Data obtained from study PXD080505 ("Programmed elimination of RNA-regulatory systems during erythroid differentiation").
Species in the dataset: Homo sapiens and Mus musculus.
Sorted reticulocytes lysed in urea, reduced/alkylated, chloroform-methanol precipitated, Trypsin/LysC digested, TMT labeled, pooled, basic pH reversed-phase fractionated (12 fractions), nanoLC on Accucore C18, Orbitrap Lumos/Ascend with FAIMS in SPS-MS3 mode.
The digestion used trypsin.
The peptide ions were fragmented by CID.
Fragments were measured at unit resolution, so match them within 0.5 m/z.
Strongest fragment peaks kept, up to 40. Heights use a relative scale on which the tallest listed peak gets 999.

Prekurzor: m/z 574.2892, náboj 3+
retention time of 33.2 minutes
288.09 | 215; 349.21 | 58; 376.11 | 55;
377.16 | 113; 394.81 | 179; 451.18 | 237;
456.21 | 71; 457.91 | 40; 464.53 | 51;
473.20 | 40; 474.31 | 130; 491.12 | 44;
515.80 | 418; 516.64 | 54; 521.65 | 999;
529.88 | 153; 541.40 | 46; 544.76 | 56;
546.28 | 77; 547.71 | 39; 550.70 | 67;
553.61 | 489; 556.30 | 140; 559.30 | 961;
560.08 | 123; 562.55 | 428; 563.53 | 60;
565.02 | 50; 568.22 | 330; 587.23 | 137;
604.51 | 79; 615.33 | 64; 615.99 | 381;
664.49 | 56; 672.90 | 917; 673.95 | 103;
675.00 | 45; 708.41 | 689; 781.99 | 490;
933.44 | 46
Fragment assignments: y1 376.11, y4 2+ 394.81, y5 2+ 451.18, y6 2+ 515.80, y7 2+ 559.30, y9 2+ 672.90, y10 2+ 708.41, y11 2+ 781.99, y11 3+ 521.65, b4 377.16, b6 604.51, b9 933.44, b3-H2O 288.09, b6-NH3 587.23, a4 349.21, y2-NH3 or b5-NH3 474.31, y8 2+ or b11 2+ 615.99, precursor-H2O 3+ 568.22
Peptide call: GTFANLSELHC[Carbamidomethyl]DK[TMT6plex] (high, 99%)
Modifications: carbamidomethylation on C11 and a TMT 6/10/11-plex tag on K13
Formula: C71[13C]4H118N19[15N]O24S
Mass error: +0.3 ppm
Intensity explained: 74%
Bonds covered: 8 of 12
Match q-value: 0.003
Protein match: Beta-globin (Hbbt1, A8DUQ1)
Protein positions: 84-96
Species: Mus musculus
Residues whose order the peaks leave open: G1-T2, N5-L6, H10-D12